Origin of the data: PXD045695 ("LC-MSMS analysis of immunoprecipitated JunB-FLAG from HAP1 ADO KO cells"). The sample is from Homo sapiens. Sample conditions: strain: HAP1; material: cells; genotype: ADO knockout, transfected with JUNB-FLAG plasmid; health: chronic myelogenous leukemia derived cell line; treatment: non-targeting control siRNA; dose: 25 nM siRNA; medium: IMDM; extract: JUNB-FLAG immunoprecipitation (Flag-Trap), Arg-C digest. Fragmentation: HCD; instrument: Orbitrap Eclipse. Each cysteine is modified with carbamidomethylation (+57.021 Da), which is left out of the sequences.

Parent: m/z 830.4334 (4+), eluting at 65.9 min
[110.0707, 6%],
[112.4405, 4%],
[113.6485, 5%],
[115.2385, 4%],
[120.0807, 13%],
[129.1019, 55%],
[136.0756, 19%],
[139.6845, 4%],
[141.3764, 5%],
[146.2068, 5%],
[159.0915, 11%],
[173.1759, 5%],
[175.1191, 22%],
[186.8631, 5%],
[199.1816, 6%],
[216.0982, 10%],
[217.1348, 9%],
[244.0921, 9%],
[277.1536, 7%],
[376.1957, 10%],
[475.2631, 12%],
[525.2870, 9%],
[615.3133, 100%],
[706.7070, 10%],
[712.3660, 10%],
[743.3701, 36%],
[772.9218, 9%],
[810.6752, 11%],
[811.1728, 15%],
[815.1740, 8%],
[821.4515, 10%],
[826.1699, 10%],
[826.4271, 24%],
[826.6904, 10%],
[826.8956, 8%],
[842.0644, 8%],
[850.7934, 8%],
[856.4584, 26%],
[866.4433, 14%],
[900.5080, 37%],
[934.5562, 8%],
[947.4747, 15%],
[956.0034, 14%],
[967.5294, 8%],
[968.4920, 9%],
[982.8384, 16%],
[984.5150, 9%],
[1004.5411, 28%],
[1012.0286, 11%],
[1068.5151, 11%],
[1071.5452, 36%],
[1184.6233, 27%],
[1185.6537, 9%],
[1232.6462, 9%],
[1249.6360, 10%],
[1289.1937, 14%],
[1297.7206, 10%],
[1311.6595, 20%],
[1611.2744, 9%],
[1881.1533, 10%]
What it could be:
* KSINYSKIDDFPNELEKLISQIQPEVDR: highly likely, 90%
Modifications: none; Calculated mass: 3317.7143 Da; Cleavages seen: 13 of 27; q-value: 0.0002; Neutral mass: 3317.704 Da; Order not fixed by the main ion series: K1-K7, I8-D9, D10-F11, N13-E16, P24-D27
Labelled peaks:
[110.0707, 6%] ?,
[112.4405, 4%] ?,
[113.6485, 5%] ?,
[115.2385, 4%] ?,
[120.0807, 13%] immonium F,
[129.1019, 55%] ?,
[136.0756, 19%] immonium Y,
[139.6845, 4%] ?,
[141.3764, 5%] ?,
[146.2068, 5%] ?,
[159.0915, 11%] ?,
[173.1759, 5%] ?,
[175.1191, 22%] y1,
[186.8631, 5%] ?,
[199.1816, 6%] ?,
[216.0982, 10%] internal SQ,
[217.1348, 9%] ?,
[244.0921, 9%] internal NE,
[277.1536, 7%] ?,
[376.1957, 10%] ?,
[475.2631, 12%] ?,
[525.2870, 9%] b9^2,
[615.3133, 100%] y5,
[706.7070, 10%] ?,
[712.3660, 10%] b18^3,
[743.3701, 36%] y6,
[772.9218, 9%] ?,
[810.6752, 11%] ?,
[811.1728, 15%] ?,
[815.1740, 8%] ?,
[821.4515, 10%] b7,
[826.1699, 10%] prec-17^4,
[826.4271, 24%] prec-17^4+i,
[826.6904, 10%] ?,
[826.8956, 8%] ?,
[842.0644, 8%] ?,
[850.7934, 8%] ?,
[856.4584, 26%] y7,
[866.4433, 14%] ?,
[900.5080, 37%] ?,
[934.5562, 8%] ?,
[947.4747, 15%] b16^2,
[956.0034, 14%] y16^2,
[967.5294, 8%] ?,
[968.4920, 9%] ?,
[982.8384, 16%] ?,
[984.5150, 9%] y8,
[1004.5411, 28%] y17^2,
[1012.0286, 11%] ?,
[1068.5151, 11%] ?,
[1071.5452, 36%] y9,
[1184.6233, 27%] y10,
[1185.6537, 9%] ?,
[1232.6462, 9%] ?,
[1249.6360, 10%] y21^2,
[1289.1937, 14%] ?,
[1297.7206, 10%] y11,
[1311.6595, 20%] b11,
[1611.2744, 9%] ?,
[1881.1533, 10%] ?